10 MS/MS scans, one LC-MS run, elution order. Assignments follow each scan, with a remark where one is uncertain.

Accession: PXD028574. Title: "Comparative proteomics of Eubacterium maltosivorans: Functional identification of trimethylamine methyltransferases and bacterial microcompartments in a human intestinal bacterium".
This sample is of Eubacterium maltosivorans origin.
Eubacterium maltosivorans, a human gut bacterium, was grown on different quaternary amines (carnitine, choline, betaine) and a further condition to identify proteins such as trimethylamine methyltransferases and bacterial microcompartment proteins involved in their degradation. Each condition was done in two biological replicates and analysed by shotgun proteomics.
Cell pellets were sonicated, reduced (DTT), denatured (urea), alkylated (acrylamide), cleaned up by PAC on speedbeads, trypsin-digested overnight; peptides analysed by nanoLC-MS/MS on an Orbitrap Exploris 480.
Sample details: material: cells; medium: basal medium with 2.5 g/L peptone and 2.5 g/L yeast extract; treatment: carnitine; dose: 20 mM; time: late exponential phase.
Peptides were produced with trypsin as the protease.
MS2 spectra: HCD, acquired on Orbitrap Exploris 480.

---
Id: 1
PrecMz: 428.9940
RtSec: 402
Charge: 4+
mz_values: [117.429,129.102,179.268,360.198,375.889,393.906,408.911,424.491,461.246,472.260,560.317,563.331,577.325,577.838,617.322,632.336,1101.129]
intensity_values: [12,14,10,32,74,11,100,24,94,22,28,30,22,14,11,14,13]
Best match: FRREPEKPLVTGQR
Match probability: 0.90
Elemental formula: C75H125N25O21 | Share of listed intensity explained: 42% | Taxon: Eubacterium maltosivorans
Interpreted peaks:
461.246 → y4
360.198 → y3
560.317 → y5
424.491 → parent-H2O(4+)
577.325 → b9(2+)
472.260 → b7(2+)

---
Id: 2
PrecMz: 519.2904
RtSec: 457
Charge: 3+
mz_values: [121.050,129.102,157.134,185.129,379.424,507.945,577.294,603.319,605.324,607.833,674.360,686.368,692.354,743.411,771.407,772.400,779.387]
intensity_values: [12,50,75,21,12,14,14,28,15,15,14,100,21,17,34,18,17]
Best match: ALGTGEKKPAPEMVK
Match probability: 0.90
Elemental formula: C68H118N18O21S | Share of listed intensity explained: 67% | Taxon: Eubacterium maltosivorans
Interpreted peaks:
686.368 → y13(2+)
157.134 → a2
129.102 → y1-H2O
771.407 → y7
603.319 → y5
185.129 → b2
674.360 → y6

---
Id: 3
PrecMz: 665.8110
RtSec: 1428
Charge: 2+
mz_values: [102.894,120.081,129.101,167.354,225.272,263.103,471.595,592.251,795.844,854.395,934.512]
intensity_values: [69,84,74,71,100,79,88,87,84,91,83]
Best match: FDLTYVGSDGEK
Match probability: 0.90
Elemental formula: C59H87N13O22 | Share of listed intensity explained: 46% | Taxon: Eubacterium maltosivorans
Interpreted peaks:
854.395 → y8
592.251 → y6
120.081 → imm(F)
263.103 → b2
129.101 → y1-H2O

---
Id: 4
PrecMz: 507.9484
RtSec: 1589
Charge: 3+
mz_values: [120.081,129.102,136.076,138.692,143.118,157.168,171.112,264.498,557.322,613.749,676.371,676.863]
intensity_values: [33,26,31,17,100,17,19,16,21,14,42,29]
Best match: AVDFYQKLPEAIK
Match probability: 0.60
Interpreted peaks:
143.118 → a2
676.371 → y11(2+)
120.081 → imm(F)
136.076 → imm(Y)
129.102 → y1-H2O
557.322 → y5
171.112 → b2

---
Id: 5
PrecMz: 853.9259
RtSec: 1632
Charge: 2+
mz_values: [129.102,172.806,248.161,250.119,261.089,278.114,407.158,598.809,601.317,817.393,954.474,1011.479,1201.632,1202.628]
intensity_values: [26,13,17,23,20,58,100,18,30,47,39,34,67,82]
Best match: NYEVPGKDYFFVTK
Match probability: 0.90
Elemental formula: C82H115N17O23 | Share of listed intensity explained: 74% | Taxon: Eubacterium maltosivorans
Interpreted peaks:
407.158 → b3
1202.628 → y10 M+1
1201.632 → y10
278.114 → b2
601.317 → y10(2+)
129.102 → y1-H2O
250.119 → a2
261.089 → b2-NH3
248.161 → y2

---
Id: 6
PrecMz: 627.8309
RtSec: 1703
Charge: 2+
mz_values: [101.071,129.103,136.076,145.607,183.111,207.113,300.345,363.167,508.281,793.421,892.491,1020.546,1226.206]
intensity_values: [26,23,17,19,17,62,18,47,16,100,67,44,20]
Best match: AYQVGDIVSFR
Match probability: 0.90
Elemental formula: C57H87N15O17 | Share of listed intensity explained: 76% | Taxon: Eubacterium maltosivorans
Interpreted peaks:
793.421 → y7
892.491 → y8
207.113 → a2
363.167 → b3
1020.546 → y9
101.071 → imm(Q)
136.076 → imm(Y)

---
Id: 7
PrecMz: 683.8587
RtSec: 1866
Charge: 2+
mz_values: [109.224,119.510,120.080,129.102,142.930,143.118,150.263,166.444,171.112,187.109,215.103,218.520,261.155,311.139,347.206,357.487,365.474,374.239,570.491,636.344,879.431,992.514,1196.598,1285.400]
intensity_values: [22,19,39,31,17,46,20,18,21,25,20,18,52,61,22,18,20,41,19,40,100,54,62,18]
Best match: AVGFINEYLQGR
Match probability: 0.90
Elemental formula: C62H95N17O18 | Share of listed intensity explained: 45% | Taxon: Eubacterium maltosivorans
Interpreted peaks:
879.431 → y7
1196.598 → y10
992.514 → y8
143.118 → a2
636.344 → y5
120.080 → imm(F)
171.112 → b2

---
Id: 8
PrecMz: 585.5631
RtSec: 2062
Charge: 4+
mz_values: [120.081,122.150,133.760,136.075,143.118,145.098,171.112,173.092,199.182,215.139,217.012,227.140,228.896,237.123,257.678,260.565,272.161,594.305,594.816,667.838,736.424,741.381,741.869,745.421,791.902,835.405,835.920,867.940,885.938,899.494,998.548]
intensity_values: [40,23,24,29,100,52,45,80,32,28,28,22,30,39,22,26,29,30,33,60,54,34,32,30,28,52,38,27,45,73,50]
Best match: AVITALTSTFFNEETDRKAPK
Match probability: 0.90
Elemental formula: C104H167N27O34 | Share of listed intensity explained: 37% | Taxon: Eubacterium maltosivorans
Interpreted peaks:
143.118 → a2
667.838 → y11(2+)
835.405 → y14(2+)
885.938 → y15(2+)
171.112 → b2
120.081 → imm(F)
741.381 → y12(2+)
594.305 → y10(2+)
791.902 → y13(2+)
227.140 → y2-NH3

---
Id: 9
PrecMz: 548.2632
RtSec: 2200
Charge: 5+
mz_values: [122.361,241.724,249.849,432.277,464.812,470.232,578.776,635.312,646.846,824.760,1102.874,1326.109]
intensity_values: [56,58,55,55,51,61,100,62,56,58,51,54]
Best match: KEGFDDIAESFTQICVAEKAHENR
Match probability: 0.60
Interpreted peaks:
578.776 → y10(2+)
635.312 → y11(2+)

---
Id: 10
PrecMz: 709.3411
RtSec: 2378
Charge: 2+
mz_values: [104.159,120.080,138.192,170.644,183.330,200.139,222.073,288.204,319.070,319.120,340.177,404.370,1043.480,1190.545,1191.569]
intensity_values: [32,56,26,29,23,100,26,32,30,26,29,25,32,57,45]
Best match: NIFGSDFSFDLR
Match probability: 0.90
Elemental formula: C65H92N16O20 | Share of listed intensity explained: 49% | Taxon: Eubacterium maltosivorans
Interpreted peaks:
200.139 → a2
1190.545 → y10
120.080 → imm(F)
288.204 → y2
1043.480 → y9